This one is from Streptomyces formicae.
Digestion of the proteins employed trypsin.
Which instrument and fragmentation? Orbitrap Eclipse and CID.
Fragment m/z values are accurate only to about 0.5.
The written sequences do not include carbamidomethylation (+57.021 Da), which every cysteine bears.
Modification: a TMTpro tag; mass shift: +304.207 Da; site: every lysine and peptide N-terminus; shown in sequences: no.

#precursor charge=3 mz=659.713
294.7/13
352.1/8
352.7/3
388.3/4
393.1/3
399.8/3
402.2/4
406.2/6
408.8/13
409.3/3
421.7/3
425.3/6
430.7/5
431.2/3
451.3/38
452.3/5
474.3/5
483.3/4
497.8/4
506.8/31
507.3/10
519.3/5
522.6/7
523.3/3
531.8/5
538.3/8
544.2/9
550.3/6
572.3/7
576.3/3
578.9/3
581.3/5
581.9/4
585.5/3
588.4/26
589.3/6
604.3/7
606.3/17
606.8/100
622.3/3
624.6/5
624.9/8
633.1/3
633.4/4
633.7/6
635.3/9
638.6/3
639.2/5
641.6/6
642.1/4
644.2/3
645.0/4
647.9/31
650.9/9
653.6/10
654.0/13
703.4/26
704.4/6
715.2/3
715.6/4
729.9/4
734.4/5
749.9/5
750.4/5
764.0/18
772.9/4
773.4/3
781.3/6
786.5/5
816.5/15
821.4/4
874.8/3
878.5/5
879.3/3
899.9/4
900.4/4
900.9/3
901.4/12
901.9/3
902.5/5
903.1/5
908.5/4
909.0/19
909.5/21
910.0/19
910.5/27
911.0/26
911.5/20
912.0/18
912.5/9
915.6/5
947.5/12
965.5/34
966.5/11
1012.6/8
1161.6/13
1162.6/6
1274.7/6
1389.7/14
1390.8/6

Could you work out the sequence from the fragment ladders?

Precursor m/z 659.713 at 3+ works out to 1976.117 Da neutral mass.

With water plus a proton (19.018) as the starting point, the y ladder from the C-terminus reads:
y1 451.3: +432.3 = K(+304.21)
y2 588.4: +137.1 = H
y3 703.4: +115.0 = D
y4 816.5: +113.1 = L/I
y5 915.6: +99.1 = V
y6 1012.6: +97.0 = P
Intact peptide (MH+) less the final y ion: 964.5 = an unresolved gap

Here is the b series, read from the N-terminus and starting from a proton (1.007):
b1 406.2: +405.2 = T with the terminal +304.21
b2 519.3: +113.1 = L/I
b3 576.3: +57.0 = G
b4 633.4: +57.1 = G
b5 734.4: +101.0 = T
b6 821.4: +87.0 = S
b7 878.5: +57.1 = G
b8 965.5: +87.0 = S
b10 1161.6: +196.1 = possibly P + V
b11 1274.7: +113.1 = L/I
b12 1389.7: +115.0 = D
MH+ minus water minus the last b ion: 569.4 = possibly H + K(+304.21)

The match is TIGGTSGSPVIDHK (calculated mass 1976.119 Da). Telling L from I takes more than these masses.

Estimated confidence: firm
Peaks accounted for: y_2++ = 294.7, b_1 = 406.2, y_4++ = 408.8, y_1 = 451.3, y_1 isotope = 452.3, y_6++ = 506.8, b_2 = 519.3, b_9++ = 531.8, y_7++ = 550.3, b_3 = 576.3, y_8++ = 578.9, b_10++ = 581.3, y_2 = 588.4, y_2 isotope = 589.3, y_9++ = 622.3, b_4 = 633.4, prec-H2O+++ = 654.0, y_3 = 703.4, y_3 isotope = 704.4, y_12++ = 729.9, b_5 = 734.4, b_13++ = 764.0, y_13++ = 786.5, y_4 = 816.5, b_6 = 821.4, b_7 = 878.5, b_7 isotope = 879.3, y_5 = 915.6, b_8-H2O = 947.5, b_8 = 965.5, b_8 isotope = 966.5, y_6 = 1012.6, b_10 = 1161.6, b_10 isotope = 1162.6, b_11 = 1274.7, b_12 = 1389.7, b_12 isotope = 1390.8